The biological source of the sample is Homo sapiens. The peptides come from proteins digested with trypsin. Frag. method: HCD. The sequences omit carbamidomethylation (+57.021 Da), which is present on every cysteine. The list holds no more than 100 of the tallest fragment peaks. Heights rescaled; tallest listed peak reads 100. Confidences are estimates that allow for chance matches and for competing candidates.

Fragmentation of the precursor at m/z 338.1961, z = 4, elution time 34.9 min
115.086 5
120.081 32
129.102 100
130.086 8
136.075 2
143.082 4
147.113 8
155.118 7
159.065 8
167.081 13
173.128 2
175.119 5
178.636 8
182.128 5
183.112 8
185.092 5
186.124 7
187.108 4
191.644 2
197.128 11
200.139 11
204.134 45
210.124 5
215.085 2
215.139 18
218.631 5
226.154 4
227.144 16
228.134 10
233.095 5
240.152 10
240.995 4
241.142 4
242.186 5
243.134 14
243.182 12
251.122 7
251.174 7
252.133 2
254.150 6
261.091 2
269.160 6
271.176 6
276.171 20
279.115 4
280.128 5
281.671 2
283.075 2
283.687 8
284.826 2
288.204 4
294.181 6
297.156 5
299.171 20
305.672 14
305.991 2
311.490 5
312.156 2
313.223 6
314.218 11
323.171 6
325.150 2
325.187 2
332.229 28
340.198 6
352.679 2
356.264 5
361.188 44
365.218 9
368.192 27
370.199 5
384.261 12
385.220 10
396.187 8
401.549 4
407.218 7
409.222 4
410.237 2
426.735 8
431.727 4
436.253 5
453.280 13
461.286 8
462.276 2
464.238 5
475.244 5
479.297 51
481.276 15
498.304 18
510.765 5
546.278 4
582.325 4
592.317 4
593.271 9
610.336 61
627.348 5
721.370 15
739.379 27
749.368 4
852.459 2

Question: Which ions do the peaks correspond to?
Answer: 147.113 (y1+ +K), 204.134 (y2+ +G), 332.229 (y3+ +K), 479.297 (y4+ +F), 240.152 (y4++), 610.336 (y5+ +M), 305.672 (y5++), 739.379 (y6+ +E), 852.459 (y7+ +L), 426.735 (y7++), 284.826 (y7+++), 242.186 (b2+ +LK), 313.223 (b3+ +A), 384.261 (b4+ +A), 498.304 (b5+ +N), 129.102 (y1-H2O+), 130.086 (y1-NH3+), 186.124 (y2-H2O+), 187.108 (y2-NH3+), 314.218 (y3-H2O+), 461.286 (y4-H2O+), 297.156 (y5-NH3++), 721.370 (y6-H2O+), 361.188 (y6-H2O++), 475.244 (y8-NH3++), 510.765 (y9-NH3++), 546.278 (y10-NH3++), 481.276 (b5-NH3+), 241.142 (b5-NH3++), 356.264 (a4+), 115.086 (internal-AA-CO), 143.082 (internal-AA), 200.139 (internal-KA), 215.139 (internal-LE-CO), 228.134 (internal-NL), 233.095 (internal-EM-CO), 243.134 (internal-LE), 251.122 (internal-MF-CO), 261.091 (internal-EM), 271.176 (internal-KAA), 276.171 (internal-FK), 279.115 (internal-MF), 299.171 (internal-ANL), 385.220 (internal-KAAN), 120.081 (imm(F))

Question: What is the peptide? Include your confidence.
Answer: LKAANLEMFKGK (confidence 99%)

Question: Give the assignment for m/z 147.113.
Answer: The ion y1+ accounts for m/z 147.113: the last residue (K), charge 1+.

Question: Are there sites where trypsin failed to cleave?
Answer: Yes, 2: after K2 and K10.

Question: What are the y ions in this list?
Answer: y1, y2, y3, y4, y5, y6 and y7.